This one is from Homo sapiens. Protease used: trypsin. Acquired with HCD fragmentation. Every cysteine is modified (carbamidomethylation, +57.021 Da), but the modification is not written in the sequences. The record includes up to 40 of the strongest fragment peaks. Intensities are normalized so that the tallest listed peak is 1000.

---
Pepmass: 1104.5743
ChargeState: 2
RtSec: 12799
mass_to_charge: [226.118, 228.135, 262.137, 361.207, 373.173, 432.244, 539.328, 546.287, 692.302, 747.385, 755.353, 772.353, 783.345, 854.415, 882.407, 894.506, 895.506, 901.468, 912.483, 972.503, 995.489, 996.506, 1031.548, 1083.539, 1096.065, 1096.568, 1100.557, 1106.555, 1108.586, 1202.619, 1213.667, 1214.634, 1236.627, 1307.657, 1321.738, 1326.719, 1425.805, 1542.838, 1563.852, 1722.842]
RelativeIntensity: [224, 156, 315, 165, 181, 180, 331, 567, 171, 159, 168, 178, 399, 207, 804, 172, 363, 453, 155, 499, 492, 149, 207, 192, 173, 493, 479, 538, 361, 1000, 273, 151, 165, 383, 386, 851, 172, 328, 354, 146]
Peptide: GSVEICHVLLQAGANINAVDK (confident, 99%)
Elemental formula: C94H158N28O31S | Mass error: -1.3 ppm | Matched intensity: 59% | From protein: Histone-lysine N-methyltransferase EHMT2 (EHMT2, Q96KQ7)
Assignments:
1326.719 → y13
882.407 → b8
546.287 → y5
972.503 → y10
995.489 → b9
1100.557 → y11
901.468 → y9
783.345 → b7
1307.657 → b12
1108.586 → b10
262.137 → y2
1213.667 → y12
226.118 → b3-H2O
854.415 → a8
1083.539 → y11-NH3
373.173 → b4
432.244 → y4
1096.065 → prec-NH3^2+
1425.805 → y14
1236.627 → b11
361.207 → y3
228.135 → int(NI)